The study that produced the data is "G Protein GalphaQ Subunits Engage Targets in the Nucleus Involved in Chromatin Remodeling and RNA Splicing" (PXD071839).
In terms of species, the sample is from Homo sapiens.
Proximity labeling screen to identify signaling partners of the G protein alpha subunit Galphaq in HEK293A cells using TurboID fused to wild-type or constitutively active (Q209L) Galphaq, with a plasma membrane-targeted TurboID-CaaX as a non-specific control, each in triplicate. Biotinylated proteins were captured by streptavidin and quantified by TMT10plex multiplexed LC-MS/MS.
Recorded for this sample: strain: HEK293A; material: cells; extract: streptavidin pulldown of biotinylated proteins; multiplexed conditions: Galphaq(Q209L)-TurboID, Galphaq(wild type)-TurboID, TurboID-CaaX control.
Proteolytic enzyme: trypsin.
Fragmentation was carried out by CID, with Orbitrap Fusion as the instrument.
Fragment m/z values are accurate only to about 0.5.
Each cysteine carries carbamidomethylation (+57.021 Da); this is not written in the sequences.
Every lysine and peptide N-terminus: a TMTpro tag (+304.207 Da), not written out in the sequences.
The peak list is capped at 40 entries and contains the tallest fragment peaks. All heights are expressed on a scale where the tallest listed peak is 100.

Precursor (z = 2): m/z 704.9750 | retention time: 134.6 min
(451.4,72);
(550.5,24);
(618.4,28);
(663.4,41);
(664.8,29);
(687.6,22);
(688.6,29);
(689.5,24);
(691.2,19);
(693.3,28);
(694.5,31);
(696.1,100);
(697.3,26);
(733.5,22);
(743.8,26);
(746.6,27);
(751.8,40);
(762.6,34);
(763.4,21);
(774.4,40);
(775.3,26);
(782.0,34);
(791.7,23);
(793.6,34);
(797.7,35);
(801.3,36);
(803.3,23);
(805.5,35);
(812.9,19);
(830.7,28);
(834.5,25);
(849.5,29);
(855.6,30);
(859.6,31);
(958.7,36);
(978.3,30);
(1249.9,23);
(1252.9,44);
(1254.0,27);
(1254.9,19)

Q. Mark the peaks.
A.
* 451.4 = y1
* 550.5 = y2
* 663.4 = y3
* 791.7 = y4
* 618.4 = b3
* 746.6 = b4
* 859.6 = b5
* 958.7 = b6
* 696.1 = precursor-H2O^2

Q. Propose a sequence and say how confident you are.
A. SLLQLVK
Assignment confidence: high, 85%
Other possibilities: SILQLVK, very low, 5%

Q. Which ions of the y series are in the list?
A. y1, y2, y3 and y4.

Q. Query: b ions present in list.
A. b3, b4, b5 and b6.